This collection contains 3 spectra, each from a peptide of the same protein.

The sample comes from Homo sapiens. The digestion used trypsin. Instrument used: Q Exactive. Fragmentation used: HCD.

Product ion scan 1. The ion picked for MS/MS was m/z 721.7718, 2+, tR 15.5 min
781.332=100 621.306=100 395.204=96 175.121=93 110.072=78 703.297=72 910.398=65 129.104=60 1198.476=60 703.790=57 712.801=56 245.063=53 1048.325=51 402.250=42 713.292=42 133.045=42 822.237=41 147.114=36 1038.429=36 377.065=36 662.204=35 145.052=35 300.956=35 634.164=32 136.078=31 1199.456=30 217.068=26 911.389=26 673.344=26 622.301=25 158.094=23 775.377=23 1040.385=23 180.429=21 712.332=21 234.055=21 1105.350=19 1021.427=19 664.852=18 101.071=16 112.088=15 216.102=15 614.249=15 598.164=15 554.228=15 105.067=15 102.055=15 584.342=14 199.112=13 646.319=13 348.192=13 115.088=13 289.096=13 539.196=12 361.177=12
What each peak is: y1 175.12, y3 395.20, y5 621.31, y6 781.33, y7 910.40, y8 1038.43, y9 1198.48, b2 245.06, b5 662.20, b6 822.24, b8 1048.33, b9 1105.35, y1-NH3 158.09, y8-NH3 1021.43, a2 217.07, imm(Q) 101.07, imm(E) 102.06, imm(R-NH3) 112.09, imm(C(cam)) 133.05, imm(Y) 136.08
Possible sequences:
* M(+15.99)D(-18.01)C(+57.02)QEC(+57.02)PEGYR: good, 90%

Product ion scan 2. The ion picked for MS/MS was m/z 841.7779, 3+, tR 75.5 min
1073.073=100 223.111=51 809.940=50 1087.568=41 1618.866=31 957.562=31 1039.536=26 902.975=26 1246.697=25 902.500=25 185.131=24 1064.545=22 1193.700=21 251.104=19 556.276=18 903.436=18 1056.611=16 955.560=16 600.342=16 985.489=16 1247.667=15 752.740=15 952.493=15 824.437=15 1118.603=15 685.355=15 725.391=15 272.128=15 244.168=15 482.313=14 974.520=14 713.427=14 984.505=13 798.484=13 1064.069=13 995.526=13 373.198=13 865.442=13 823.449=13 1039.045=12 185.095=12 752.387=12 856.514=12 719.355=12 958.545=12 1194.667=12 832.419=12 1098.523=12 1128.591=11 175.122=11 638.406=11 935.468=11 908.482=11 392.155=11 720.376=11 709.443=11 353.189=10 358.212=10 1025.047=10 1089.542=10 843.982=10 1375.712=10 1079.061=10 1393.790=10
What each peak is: y1 175.12, y4 482.31, y6 638.41, y7 709.44, y8 856.51, y9 957.56, y10 1056.61, y11 1193.70, y13 1393.79, y16²⁺ 843.98, y17²⁺ 908.48, y20²⁺ 1073.07, b2 251.10, y20-H2O²⁺ 1064.07, y20-NH3²⁺ 1064.55, y21-NH3²⁺ 1128.59, a2 223.11
Possible sequences:
* SYQPTMEGVHTVHVTFAGVPIPR: firm, 99%

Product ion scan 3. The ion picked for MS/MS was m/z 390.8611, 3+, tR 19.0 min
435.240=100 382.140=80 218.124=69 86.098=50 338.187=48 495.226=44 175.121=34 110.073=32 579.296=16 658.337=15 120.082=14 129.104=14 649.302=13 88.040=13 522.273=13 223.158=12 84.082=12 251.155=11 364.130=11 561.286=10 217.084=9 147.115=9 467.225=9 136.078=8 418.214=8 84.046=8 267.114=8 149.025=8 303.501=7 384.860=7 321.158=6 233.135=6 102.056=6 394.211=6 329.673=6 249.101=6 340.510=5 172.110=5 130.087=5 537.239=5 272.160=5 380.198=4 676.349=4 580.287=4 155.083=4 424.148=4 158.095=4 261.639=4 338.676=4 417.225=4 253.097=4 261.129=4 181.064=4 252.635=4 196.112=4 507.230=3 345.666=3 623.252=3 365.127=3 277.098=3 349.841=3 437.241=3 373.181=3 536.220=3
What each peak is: y1 175.12, y2 338.19, y3 435.24, y3²⁺ 218.12, y4 522.27, y4²⁺ 261.64, y5 579.30, y6 676.35, y6²⁺ 338.68, b3 382.14, b4 495.23, b6 649.30, y1-NH3 158.10, y2-NH3 321.16, y3-NH3 418.21, y4-H2O²⁺ 252.64, y5-H2O 561.29, y6-H2O 658.34, y6-H2O²⁺ 329.67, b3-H2O 364.13, a1 88.04, a2 217.08, precursor-H2O³⁺ 384.86, internal PG 155.08, internal HI-CO 223.16, internal EH-H2O 249.10, internal HI 251.16, internal EH 267.11, internal EHI 380.20, imm(E-H2O) 84.05, imm(L/I) 86.10, imm(E) 102.06, imm(H) 110.07, imm(Y) 136.08
Possible sequences:
* DEHIPGSPYR: firm, 99%

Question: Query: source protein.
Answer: Filamin-A (FLNA, P21333).